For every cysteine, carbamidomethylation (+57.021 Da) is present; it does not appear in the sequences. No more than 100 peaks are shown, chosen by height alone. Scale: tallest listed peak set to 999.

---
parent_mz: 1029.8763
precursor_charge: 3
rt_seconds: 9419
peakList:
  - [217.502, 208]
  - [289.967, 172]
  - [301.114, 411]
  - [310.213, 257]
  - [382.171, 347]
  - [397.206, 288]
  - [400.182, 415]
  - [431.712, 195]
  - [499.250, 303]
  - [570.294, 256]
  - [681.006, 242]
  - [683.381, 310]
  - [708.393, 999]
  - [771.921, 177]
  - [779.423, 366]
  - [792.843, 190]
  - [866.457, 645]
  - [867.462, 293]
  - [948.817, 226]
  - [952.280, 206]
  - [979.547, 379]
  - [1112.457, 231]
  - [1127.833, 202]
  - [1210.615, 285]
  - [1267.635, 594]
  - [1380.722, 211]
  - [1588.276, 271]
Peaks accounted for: b_3 at 301.11 | int. PVI at 310.21 | b_4-H2O at 382.17 | y_3 at 397.21 | b_4 at 400.18 | b_5 at 499.25 | int. PVIME at 570.29 | int. PVIMEI at 683.38 | y_6 at 708.39 | y_7 at 779.42 | y_8 at 866.46 | y_8 iso1 at 867.46 | y_9 at 979.55 | y_11 at 1210.62 | y_12 at 1267.64 | y_13 at 1380.72
Candidate sequences: {"ENGVVPVIMEILGQDILGCALSAPLTSYK": "fairly confident"}
Elemental formula: C137H227N33O43S2
Monoisotopic mass: 3086.6032 Da
Precursor error: +1.3 ppm
Intensity explained: 73%
Observed mass: 3086.607 Da
Stretches of unproven order: E1-G3, P6-I16, C19-A20, P24-T26, S27-K29

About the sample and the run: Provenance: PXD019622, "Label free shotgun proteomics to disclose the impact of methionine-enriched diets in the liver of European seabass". Sample organism: Dicentrarchus labrax. Sample conditions: material: liver; time: 85 days of feeding. The sample was digested using trypsin. Measurements were performed with Q Exactive as the instrument.